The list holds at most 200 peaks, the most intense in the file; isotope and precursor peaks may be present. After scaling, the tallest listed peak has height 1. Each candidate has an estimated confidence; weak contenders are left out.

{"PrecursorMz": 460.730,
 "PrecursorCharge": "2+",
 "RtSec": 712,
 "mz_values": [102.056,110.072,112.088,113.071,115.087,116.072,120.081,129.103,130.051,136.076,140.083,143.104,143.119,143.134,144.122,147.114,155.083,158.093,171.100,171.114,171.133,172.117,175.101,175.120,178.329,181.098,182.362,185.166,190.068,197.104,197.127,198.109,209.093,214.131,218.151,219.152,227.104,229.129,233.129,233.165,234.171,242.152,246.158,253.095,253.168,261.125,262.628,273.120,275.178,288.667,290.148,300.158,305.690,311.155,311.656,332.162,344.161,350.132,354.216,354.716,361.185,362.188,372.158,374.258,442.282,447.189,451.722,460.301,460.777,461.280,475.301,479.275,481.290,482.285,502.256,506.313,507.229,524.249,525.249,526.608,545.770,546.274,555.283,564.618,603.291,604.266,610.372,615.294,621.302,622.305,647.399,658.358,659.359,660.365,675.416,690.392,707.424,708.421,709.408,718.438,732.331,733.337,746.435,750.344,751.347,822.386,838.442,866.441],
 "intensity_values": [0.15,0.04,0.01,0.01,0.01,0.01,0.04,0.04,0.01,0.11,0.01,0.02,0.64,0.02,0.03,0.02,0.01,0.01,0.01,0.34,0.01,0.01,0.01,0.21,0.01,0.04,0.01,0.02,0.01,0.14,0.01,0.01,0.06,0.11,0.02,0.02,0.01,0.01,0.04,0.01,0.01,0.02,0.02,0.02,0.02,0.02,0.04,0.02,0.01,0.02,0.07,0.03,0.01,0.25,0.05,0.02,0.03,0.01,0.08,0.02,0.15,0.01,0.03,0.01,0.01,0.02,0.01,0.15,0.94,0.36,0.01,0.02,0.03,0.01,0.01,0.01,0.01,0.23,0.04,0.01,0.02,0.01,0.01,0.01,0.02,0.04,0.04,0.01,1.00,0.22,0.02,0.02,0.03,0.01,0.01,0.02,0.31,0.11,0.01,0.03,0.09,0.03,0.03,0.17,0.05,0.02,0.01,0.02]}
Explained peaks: 175.120 -> y1 +R | 290.148 -> y2 +D | 361.185 -> y3 +A | 524.249 -> y4 +Y | 262.628 -> y4++ | 621.302 -> y5 +P | 311.155 -> y5++ | 750.344 -> y6 +E | 171.114 -> b2 +GL | 300.158 -> b3 +E | 158.093 -> y1-NH3 | 273.120 -> y2-NH3 | 344.161 -> y3-NH3 | 603.291 -> y5-H2O | 732.331 -> y6-H2O | 143.119 -> a2 | 451.722 -> prec-H2O++ | 209.093 -> int(EP-H2O) | 227.104 -> int(EP) | 233.129 -> int(PY-CO) | 261.125 -> int(PY) | 332.162 -> int(PYA) | 447.189 -> int(PYAD) | 102.056 -> imm. E | 112.088 -> imm. R-NH3 | 136.076 -> imm. Y | 144.122 -> a2 M+1 | 172.117 -> b2 M+1 | 311.656 -> y5++ M+1 | 362.188 -> y3 M+1 | 525.249 -> y4 M+1 | 622.305 -> y5 M+1 | 733.337 -> y6-H2O M+1 | 751.347 -> y6 M+1
Proposed peptide: GLEPYADR, 99%
PTMs: none
Elemental formula: C40H61N11O14
Monoisotopic mass: 919.4399 Da
Protein: Lysine--tRNA ligase (lysS, A0A8S0W1U6)
Protein positions: 22-29
Residues whose order the peaks leave open: G1-L2
Probable co-eluting peptide: LRPNIEDHDFETKAR [z=4] - 246.158 -> y2 | 475.301 -> y4 | 481.290 -> b4 | 838.442 -> b7 | 866.441 -> y7

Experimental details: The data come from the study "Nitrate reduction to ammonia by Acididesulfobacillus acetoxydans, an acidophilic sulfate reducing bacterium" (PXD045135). Organism: Acididesulfobacillus acetoxydans. Proteolysis was carried out with trypsin. Acquired on Orbitrap Exploris 480 with HCD.